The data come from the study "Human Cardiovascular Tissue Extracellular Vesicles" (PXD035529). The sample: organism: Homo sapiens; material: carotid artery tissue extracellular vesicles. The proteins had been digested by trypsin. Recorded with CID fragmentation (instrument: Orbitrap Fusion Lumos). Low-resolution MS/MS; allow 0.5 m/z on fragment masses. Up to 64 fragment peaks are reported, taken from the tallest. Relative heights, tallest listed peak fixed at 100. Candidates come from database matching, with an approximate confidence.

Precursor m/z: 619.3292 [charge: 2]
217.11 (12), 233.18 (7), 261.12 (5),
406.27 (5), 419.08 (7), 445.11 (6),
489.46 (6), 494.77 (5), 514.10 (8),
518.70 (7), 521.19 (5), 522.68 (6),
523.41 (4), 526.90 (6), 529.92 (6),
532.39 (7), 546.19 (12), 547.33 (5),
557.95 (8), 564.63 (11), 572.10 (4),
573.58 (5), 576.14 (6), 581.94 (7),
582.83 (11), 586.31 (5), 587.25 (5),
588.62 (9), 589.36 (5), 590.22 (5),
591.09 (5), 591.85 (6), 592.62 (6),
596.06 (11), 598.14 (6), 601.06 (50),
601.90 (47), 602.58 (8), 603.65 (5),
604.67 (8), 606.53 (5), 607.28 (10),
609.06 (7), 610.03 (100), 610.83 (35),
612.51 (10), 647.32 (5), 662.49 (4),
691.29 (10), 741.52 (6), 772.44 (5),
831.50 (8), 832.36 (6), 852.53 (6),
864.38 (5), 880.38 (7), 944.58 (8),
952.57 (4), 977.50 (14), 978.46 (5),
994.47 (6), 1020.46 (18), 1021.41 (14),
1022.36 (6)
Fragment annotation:
- 864.38: y7
- 977.50: y8 +L
- 261.12: b2 +LF
- 880.38: b7
- 994.47: b8 +N
- 233.18: a2
- 610.03: precursor-H2O++
- 978.46: y8 13C
Candidates, best first: {"LFLTM[+31.9898]EINPK": "doubtful"}
Precursor neutral mass: 1236.644 Da